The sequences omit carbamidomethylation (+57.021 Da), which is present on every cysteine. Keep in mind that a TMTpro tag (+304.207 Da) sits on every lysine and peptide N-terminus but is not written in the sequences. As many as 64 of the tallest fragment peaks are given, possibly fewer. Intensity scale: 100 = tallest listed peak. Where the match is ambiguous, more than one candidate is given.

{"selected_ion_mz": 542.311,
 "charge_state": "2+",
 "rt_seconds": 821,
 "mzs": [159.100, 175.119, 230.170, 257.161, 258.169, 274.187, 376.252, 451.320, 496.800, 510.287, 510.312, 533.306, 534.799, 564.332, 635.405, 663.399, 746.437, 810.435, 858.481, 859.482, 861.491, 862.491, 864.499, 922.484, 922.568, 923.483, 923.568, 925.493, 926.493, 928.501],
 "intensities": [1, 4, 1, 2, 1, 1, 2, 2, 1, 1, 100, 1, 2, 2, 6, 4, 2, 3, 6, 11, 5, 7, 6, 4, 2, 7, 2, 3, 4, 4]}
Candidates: {"ATSVM(ox)VR": "90%"}
Modified residues: oxidation on M5; Calculated monoisotopic mass: 1082.6079 Da; Bond coverage: 5 of 6; Source protein: Haloacid dehalogenase-like hydrolase domain-containing protein 2 (Hdhd2, Q3UGR5); Residues: 37-43; Species: Mus musculus; Observed mass: 1082.607 Da; Stretches of unproven order: T2-S3
What each peak is: 175.119 -> y1 | 274.187 -> y2 | 376.252 -> b1 | 564.332 -> b3 | 663.399 -> b4 | 810.435 -> b5 | 257.161 -> y2-17 | 746.437 -> b5-64 | 635.405 -> a4 | 510.312 -> precursor-64(2+) | 533.306 -> precursor-18(2+)

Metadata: Species of origin: Mus musculus. Streptavidin bead enrichment of biotinylated proteins, on-bead trypsin digestion, TMTpro labelling, pooling, high-pH reversed-phase fractionation (6 or 12 fractions); nanoLC on Accucore C18 with FAIMS on Orbitrap Exploris 480 or Ascend, HCD MS2. Sample conditions: extract: streptavidin-enriched biotinylated proteins; fraction: fraction 7. The sample was digested using trypsin. For these spectra the fragmentation method was HCD.